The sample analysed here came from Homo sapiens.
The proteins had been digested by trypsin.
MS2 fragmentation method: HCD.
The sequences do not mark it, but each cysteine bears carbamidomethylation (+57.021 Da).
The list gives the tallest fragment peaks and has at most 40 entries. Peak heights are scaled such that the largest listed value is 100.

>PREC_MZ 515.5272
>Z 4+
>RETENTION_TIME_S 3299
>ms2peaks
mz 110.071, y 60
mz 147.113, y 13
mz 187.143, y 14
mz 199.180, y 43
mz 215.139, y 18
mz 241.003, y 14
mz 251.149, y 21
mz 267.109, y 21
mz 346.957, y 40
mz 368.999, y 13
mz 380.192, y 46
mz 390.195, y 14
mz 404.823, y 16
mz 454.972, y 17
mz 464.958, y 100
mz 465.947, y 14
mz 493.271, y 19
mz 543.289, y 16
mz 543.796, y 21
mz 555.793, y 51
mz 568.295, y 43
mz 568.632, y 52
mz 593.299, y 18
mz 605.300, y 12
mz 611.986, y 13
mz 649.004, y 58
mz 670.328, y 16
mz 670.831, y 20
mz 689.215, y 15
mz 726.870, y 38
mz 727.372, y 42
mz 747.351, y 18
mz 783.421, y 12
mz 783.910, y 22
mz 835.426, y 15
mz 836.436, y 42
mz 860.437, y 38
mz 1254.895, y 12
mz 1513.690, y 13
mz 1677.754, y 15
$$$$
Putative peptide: ILEHLLNDLHLEEVQDK selected as M+1, good
Modifications: none; Formula: C91H148N24O30; Calculated mass: 2057.0793 Da; Share of listed intensity explained: 53%; Backbone bonds with an ion: 10 of 16; Source protein: Rap guanine nucleotide exchange factor 5 (RAPGEF5, Q92565); Location: 80-96; Organism: Homo sapiens; Stretches of unproven order: L2-E3, N7-D8, L9-H10, E12-V14, Q15-D16
Fragment matches: 147.113 y1; 390.195 y3; 747.351 y6; 860.437 y7; 555.793 y9^2+; 670.328 y11^2+; 726.870 y12^2+; 568.295 y14^3+; 649.004 y16^3+; 493.271 b4; 199.180 a2; 380.192 internal-LEH; 110.071 H immonium; 568.632 y14^3+ 13C; 670.831 y11^2+ 13C; 727.372 y12^2+ 13C